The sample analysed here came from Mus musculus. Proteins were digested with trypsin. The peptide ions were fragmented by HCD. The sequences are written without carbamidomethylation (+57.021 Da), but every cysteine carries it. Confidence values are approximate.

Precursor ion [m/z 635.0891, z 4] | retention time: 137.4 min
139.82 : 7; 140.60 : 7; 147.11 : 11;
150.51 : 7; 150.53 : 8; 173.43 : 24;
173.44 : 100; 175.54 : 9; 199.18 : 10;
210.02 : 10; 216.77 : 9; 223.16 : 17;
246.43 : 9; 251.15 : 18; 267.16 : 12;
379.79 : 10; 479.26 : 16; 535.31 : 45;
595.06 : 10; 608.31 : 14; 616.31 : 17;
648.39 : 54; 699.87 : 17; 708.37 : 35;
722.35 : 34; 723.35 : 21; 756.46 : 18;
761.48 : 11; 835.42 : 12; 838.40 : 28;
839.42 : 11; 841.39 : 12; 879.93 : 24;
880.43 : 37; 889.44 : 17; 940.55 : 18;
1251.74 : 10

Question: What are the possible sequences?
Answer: HLDLENITTGHLAMETLLSLTSK 99%

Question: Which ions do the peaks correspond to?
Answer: 147.11 -> y1; 535.31 -> y5; 648.39 -> y6; 761.48 -> y7; 251.15 -> b2; 479.26 -> b4; 608.31 -> b5; 722.35 -> b6; 835.42 -> b7; 616.31 -> b11^2; 708.37 -> b13^2; 838.40 -> b15^2; 699.87 -> b13-17^2; 879.93 -> b16-18^2; 880.43 -> b16-17^2; 223.16 -> a2

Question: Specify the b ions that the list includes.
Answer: b2, b4, b5, b6, b7, b11, b13 and b15.

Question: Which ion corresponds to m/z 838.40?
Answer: The annotation at m/z 838.40 is b15^2, which stands for the first 15 residues (HLDLENITTGHLAME), charge 2+.